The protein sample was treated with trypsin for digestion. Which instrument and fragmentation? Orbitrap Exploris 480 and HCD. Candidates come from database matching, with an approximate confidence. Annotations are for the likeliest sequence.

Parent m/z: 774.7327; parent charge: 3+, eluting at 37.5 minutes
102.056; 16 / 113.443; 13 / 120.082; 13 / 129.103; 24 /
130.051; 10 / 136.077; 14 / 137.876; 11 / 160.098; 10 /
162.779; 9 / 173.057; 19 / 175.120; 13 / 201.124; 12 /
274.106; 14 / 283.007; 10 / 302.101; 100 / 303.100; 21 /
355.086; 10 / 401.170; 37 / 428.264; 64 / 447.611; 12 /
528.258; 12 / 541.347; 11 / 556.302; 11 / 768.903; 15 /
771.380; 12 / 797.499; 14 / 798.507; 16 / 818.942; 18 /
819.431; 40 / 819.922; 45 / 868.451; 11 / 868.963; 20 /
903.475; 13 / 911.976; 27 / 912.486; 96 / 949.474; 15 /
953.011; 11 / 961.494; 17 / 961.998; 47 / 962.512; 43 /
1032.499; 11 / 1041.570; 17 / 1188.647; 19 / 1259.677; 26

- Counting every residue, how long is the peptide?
  22 residues.

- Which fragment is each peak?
  175.120 is y1 +R; 428.264 is y4 +PGV; 541.347 is y5 +I; 797.499 is y8 +GKA; 1041.570 is y10 +ED; 1188.647 is y11 +F; 1259.677 is y12 +A; 868.451 is y16^2+; 911.976 is y17^2+ +S; 961.494 is y18^2+ +V; 173.057 is b2 +DG; 302.101 is b3 +E; 401.170 is b4 +V; 903.475 is y17-NH3^2+; 953.011 is y18-NH3^2+; 274.106 is a3; 201.124 is int VT; 102.056 is E immonium; 120.082 is F immonium

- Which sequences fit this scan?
  #1 DGEVVSVTFEAFEDGKAIPGVR | firm